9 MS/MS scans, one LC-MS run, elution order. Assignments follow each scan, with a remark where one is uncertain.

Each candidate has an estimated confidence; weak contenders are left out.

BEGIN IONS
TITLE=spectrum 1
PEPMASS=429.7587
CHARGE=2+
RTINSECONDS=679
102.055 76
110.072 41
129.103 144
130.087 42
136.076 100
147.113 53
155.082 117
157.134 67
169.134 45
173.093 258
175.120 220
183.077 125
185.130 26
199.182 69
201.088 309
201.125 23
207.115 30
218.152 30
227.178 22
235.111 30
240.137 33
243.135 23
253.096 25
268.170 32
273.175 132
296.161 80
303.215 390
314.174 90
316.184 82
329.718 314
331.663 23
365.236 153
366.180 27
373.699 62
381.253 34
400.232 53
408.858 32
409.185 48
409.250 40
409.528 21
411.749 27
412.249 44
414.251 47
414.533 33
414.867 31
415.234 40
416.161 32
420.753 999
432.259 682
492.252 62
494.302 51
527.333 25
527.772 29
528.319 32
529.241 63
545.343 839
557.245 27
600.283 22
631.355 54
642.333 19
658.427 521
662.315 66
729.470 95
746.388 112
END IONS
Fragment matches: 102.055: a1, 157.134: internal AL-CO, 173.093: a2, 175.120: y1, 183.077: b2-H2O, 185.130: internal AL, 199.182: internal LL-CO, 201.088: b2, 227.178: internal LL, 243.135: internal LE, 273.175: y4^2, 296.161: b3-H2O, 303.215: y2, 314.174: b3, 329.718: y5^2, 365.236: y6^2, 409.250: b4-H2O, 414.251: y3-H2O, 415.234: y3-NH3, 420.753: prec-H2O^2, 432.259: y3, 527.333: y4-H2O, 528.319: y4-NH3, 545.343: y4, 658.427: y5, 729.470: y6
Putative peptide: EALLEKR
Est. probability: 0.95
PTMs: none
Backbone bonds with an ion: 6 of 6
Precursor neutral mass: 857.503 Da
Further peaks fit a co-eluting peptide: IDHYLAK/2 at m/z 430.24, with 147.113: y1, 218.152: y2, 366.180: b3, 494.302: y4, 529.241: b4, 631.355: y5, 746.388: y6

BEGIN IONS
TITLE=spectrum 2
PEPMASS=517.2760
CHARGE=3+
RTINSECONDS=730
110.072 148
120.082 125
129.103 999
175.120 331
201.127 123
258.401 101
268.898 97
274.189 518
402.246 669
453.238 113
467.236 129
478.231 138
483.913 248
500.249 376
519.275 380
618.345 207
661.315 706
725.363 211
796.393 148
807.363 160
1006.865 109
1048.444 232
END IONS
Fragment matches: nothing assigned
Putative peptide: unassigned
Precursor neutral mass: 1548.806 Da

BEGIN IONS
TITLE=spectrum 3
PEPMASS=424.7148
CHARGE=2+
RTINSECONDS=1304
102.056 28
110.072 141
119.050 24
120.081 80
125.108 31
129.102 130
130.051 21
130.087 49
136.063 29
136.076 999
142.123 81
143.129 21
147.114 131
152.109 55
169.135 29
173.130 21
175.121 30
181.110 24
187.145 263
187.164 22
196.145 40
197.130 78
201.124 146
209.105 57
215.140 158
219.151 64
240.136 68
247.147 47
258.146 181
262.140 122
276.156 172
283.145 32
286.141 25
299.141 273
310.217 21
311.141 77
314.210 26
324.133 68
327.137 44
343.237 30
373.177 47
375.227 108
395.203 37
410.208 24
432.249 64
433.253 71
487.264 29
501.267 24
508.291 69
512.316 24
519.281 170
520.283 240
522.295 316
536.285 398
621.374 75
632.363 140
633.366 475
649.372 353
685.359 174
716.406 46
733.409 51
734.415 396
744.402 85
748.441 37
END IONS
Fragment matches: nothing assigned
Putative peptide: unassigned
Precursor neutral mass: 847.415 Da

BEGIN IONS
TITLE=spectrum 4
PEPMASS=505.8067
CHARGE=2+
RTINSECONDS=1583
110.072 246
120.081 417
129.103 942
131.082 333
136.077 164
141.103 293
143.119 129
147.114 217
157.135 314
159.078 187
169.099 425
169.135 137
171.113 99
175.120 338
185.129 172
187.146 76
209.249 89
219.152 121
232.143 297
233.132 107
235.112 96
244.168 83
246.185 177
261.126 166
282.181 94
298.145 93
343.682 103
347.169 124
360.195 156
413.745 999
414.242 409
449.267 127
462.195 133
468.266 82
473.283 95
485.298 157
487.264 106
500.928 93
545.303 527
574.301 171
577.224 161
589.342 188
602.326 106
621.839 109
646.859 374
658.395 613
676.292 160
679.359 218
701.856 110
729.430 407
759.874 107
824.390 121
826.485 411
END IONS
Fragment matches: 157.135: a2, 175.120: y1, 185.129: b2, 282.181: b3, 413.745: y8^2, 449.267: y9^2, 545.303: y5, 658.395: y6, 729.430: y7, 826.485: y8
Putative peptide: LAPALGELAR
Est. probability: 0.95
PTMs: none
Backbone bonds with an ion: 6 of 9
Precursor neutral mass: 1009.599 Da

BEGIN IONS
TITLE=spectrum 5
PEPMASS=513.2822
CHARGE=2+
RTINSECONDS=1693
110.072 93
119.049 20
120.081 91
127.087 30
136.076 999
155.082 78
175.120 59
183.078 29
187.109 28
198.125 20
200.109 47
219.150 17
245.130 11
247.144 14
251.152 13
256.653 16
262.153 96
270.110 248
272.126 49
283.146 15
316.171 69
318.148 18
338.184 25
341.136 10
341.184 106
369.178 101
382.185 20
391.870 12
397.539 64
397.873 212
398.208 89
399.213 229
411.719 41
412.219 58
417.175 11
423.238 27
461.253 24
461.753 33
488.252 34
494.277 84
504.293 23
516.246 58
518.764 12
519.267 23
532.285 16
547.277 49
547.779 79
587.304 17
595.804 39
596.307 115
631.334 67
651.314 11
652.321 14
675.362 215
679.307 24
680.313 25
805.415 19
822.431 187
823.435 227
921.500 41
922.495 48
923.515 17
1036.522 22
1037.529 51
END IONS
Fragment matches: nothing assigned
Putative peptide: no confident match
Precursor neutral mass: 1024.550 Da

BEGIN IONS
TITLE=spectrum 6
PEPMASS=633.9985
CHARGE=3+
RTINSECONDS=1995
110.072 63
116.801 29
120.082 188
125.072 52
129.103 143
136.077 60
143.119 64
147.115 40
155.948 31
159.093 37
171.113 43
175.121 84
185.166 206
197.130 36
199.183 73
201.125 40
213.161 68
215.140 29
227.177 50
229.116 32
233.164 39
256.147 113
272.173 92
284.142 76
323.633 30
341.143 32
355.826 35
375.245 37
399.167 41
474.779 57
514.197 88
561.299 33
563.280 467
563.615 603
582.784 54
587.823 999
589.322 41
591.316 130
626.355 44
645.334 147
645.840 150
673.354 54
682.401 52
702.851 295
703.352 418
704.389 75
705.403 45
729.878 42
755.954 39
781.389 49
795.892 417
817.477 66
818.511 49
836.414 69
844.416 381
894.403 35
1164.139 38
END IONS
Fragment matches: 120.082: imm. F, 159.093: imm. W, 175.121: y1, 185.166: a2, 197.130: internal VP, 213.161: b2, 256.147: internal PW-CO, 284.142: internal PW, 399.167: internal PWD, 474.779: y8^2, 514.197: internal PWDD, 563.280: y14^3, 563.615: y14^3+i, 587.823: y10^2, 645.334: y11^2, 645.840: y11^2+i, 702.851: y12^2, 703.352: y12^2+i, 795.892: y13^2, 817.477: y7-NH3, 844.416: y14^2
Putative peptide: LVPWDDPENTFGVVRR
Est. probability: 0.90
PTMs: none
Backbone bonds with an ion: 7 of 15
Precursor neutral mass: 1898.974 Da

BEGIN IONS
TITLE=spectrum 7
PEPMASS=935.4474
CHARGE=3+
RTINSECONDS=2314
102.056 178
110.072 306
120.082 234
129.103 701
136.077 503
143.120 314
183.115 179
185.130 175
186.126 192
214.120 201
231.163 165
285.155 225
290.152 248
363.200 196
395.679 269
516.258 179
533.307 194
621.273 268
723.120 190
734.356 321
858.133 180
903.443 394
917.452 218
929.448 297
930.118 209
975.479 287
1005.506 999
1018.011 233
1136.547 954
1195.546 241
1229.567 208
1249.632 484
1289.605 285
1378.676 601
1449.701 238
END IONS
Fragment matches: nothing assigned
Putative peptide: unidentified
Precursor neutral mass: 2803.320 Da
Seems to contain ions of: FAAMAEIMGENTAGLSTR/2 at m/z 935.46, with 290.152: b3, 363.200: y3, 533.307: y5, 621.273: b6, 734.356: b7, 1449.701: y14

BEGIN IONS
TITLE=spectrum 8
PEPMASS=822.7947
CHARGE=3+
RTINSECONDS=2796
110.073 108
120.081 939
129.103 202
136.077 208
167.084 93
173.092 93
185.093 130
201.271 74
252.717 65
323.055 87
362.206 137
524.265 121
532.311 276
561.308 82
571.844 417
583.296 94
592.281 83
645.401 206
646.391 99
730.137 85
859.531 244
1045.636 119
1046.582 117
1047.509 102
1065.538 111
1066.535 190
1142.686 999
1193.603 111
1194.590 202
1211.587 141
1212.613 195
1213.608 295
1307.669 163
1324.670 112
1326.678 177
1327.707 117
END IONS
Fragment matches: 120.081: imm. F, 129.103: y1-H2O, 136.077: imm. Y, 167.084: internal PS-H2O, 173.092: y4-NH3^2, 185.093: internal PS, 362.206: y4, 532.311: y6, 571.844: y12^2, 645.401: y7, 859.531: y9, 1045.636: y11, 1142.686: y12, 1211.587: b10, 1324.670: b11
Putative peptide: [+42.0106]-AVQEQVYGFFIPSVTLIGIGASK
Est. probability: 0.90
PTMs: acetylation on the N-terminus
Backbone bonds with an ion: 7 of 22
Precursor neutral mass: 2465.362 Da

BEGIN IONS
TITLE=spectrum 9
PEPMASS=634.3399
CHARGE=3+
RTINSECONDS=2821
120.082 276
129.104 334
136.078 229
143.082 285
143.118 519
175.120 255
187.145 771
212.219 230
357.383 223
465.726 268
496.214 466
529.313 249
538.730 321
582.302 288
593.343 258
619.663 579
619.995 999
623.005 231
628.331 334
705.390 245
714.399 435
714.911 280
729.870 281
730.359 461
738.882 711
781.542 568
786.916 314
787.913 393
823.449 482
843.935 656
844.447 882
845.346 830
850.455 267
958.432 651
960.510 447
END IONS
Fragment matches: nothing assigned
Putative peptide: no confident match
Precursor neutral mass: 1899.998 Da

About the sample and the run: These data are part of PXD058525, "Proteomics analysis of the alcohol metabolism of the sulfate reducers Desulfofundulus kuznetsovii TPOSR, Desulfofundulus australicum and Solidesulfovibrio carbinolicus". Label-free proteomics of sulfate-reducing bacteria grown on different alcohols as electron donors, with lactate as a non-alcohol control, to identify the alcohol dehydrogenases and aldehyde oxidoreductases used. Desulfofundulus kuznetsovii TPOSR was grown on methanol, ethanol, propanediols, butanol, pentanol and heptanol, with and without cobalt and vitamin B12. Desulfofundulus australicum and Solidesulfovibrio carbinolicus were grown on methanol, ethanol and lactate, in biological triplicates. The sample: material: cells; genotype: wild type; treatment: electron donor: methanol; dose: 20 mM; medium: sulfate basal medium with cobalt and vitamin B12; time: mid-exponential phase. The proteins were cleaved with trypsin. Spectra from Orbitrap Exploris 480, fragmentation method HCD.